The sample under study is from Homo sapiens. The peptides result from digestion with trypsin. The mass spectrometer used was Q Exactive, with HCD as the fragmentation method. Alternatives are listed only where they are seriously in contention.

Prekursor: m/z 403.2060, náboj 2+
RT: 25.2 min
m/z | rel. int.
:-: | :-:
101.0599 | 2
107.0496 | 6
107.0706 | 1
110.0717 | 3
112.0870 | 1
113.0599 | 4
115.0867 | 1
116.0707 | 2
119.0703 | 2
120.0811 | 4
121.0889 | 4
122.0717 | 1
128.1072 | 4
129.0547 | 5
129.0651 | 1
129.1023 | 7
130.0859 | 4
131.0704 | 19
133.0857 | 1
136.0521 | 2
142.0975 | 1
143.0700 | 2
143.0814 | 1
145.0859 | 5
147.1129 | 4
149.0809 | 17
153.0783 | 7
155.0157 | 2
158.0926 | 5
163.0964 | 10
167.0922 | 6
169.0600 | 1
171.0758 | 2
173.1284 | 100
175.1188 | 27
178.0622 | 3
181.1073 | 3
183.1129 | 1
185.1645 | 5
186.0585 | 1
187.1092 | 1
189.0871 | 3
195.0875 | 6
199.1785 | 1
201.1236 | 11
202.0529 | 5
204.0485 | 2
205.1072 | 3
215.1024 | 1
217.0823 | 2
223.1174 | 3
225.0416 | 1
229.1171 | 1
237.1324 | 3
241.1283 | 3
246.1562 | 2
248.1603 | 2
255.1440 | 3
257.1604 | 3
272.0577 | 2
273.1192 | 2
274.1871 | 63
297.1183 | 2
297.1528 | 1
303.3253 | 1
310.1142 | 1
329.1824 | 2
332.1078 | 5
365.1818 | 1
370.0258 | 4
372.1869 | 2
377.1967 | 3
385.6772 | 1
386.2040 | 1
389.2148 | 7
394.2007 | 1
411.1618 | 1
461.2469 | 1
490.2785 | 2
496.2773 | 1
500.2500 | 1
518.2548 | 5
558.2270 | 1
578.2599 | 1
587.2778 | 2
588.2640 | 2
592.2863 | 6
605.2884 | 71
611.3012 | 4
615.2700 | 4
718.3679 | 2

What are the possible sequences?
SLSEDVR (confidence 99%)

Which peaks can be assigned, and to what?
imm R-NH3 (112.0870); y1-NH3 (158.0926); a2 (173.1284); y1 (175.1188); b2-H2O (183.1129); DV-CO internal (187.1092); SE-CO internal (189.0871); b2 (201.1236); DV internal (215.1024); SE internal (217.0823); y2-NH3 (257.1604); y2 (274.1871); SED internal (332.1078); y3-NH3 (372.1869); y3 (389.2148); p-H2O^2 (394.2007); y4-H2O (500.2500); y4 (518.2548); y5-H2O (587.2778); y5-NH3 (588.2640); y5 (605.2884); y6 (718.3679)

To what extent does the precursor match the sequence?
We calculate m/z 403.2061, so the error is -0.4 ppm.